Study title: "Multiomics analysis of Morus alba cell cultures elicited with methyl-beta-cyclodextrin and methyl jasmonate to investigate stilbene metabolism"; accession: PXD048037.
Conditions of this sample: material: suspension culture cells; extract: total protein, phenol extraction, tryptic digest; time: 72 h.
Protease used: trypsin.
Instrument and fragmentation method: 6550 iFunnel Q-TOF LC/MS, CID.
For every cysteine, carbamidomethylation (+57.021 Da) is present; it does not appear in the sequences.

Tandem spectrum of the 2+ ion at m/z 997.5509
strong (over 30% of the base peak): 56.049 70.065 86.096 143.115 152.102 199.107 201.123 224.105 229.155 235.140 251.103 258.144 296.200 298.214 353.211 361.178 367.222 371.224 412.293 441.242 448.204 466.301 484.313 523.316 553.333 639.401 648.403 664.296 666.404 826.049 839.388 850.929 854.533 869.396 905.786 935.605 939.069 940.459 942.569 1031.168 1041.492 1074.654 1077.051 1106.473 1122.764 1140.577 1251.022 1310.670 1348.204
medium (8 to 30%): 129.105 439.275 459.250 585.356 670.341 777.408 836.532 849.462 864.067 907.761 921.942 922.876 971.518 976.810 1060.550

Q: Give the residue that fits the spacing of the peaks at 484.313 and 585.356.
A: Subtraction gives 101.043, which matches the residue mass of threonine (T) (101.048).

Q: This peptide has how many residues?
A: It contains 19 residues.

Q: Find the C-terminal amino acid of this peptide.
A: Arginine, written R.

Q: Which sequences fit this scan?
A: SIGILTVGIVTTPFSFEGR - high, 99%

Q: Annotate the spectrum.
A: 70.065 imm. P, 86.096 imm. L/I, 201.123 b2, 258.144 b3, 361.178 y3, 371.224 b4, 466.301 b5-H2O, 484.313 b5, 585.356 b6, 836.532 b9-H2O, 839.388 y7, 854.533 b9, 935.605 b10-H2O, 940.459 y8, 1041.492 y9, 1140.577 y10, 1310.670 y12

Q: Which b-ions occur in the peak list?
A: b2, b3, b4, b5, b6 and b9.

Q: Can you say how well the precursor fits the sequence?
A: The m/z calculates to 997.5515, so the error is -0.6 ppm.